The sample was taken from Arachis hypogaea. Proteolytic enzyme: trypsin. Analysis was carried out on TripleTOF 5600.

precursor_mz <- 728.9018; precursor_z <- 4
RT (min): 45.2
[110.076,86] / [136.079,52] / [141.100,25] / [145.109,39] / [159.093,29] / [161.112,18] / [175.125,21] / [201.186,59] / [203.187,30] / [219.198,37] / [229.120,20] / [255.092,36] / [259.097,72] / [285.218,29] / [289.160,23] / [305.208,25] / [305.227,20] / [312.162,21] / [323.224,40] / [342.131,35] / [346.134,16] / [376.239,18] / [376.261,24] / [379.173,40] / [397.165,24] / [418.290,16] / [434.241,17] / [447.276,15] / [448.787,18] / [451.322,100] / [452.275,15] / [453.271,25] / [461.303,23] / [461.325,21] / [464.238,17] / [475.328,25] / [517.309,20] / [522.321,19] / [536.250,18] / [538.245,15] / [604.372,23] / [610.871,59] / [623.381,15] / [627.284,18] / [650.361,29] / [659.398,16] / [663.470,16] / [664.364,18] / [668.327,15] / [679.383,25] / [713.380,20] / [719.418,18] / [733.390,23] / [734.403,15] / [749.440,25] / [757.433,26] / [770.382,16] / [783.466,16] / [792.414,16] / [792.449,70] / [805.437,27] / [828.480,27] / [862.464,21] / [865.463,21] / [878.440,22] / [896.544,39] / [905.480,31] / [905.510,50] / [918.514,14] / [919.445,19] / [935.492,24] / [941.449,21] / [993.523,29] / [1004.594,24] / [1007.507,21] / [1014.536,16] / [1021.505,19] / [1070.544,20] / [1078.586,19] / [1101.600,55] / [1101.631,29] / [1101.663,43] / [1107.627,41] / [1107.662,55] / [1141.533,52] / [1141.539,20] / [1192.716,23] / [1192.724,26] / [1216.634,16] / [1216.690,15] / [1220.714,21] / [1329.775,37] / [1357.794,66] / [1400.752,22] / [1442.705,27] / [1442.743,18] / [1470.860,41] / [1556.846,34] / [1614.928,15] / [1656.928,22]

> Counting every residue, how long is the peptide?
23 residues.

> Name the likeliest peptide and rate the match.
[+304.2054]-RPPQIPNLHIPEDPVLQFASALR
Match probability: 99%
Alternatives: none in contention

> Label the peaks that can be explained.
448.79: b5++, 453.27: y8++, 517.31: y5, 610.87: b8++, 664.36: y12-H2O++, 713.38: y13-NH3++, 783.47: b4, 792.45: y7, 905.51: y8, 1004.59: y9, 1101.63: y10, 1107.66: b7, 1216.69: y11, 1357.79: b9, 1442.74: y13, 1470.86: b10

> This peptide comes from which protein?
Reticulon-like protein (Ahy_A03g012736, A0A445DU07), residues 130 to 152; it is shared, with other genes numbering 1.

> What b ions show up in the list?
b4, b5, b7, b8, b9 and b10.

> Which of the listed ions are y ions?
y5, y7, y8, y9, y10, y11 and y13.

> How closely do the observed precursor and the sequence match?
The error is -19.1 ppm, given a calculated m/z of 728.9158.